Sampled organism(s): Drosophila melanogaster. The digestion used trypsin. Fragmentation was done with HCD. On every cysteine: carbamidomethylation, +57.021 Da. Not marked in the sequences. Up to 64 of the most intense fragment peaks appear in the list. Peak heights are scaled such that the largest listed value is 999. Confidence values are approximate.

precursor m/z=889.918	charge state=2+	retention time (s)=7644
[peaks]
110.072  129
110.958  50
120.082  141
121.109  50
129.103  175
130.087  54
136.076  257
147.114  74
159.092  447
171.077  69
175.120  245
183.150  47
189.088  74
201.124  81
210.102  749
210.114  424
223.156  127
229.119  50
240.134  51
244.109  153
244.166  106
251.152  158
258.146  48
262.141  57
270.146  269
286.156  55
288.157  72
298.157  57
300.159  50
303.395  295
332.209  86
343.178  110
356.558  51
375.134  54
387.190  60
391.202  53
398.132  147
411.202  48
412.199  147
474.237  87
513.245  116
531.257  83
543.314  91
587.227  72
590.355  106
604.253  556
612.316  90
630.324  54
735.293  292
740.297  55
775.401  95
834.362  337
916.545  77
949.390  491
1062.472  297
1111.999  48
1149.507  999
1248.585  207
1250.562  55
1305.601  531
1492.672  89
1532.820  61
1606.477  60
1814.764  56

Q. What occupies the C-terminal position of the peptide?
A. Arginine, R.

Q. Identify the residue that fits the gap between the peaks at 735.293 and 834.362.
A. They sit 99.069 apart, and that matches valine (V) (residue mass 99.068).

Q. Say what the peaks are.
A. 1149.507 y10 | 604.253 y5 | 1305.601 y12 | 949.390 y8 | 159.092 immonium W | 834.362 y7 | 1062.472 y9 | 735.293 y6 | 270.146 b3-H2O | 175.120 y1 | 1248.585 y11 | 244.109 WG internal | 513.245 b5-H2O | 343.178 VWG internal | 612.316 b6-H2O | 474.237 b4 | 531.257 b5 | 201.124 SI internal | 189.088 b2 | 288.157 b3 | 587.227 y5-NH3 | 171.077 b2-H2O | 286.156 VW internal | 630.324 b6 | 229.119 ID internal

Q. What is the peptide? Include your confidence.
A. TSVWGVSIDVMPCGDR
Conf.: very high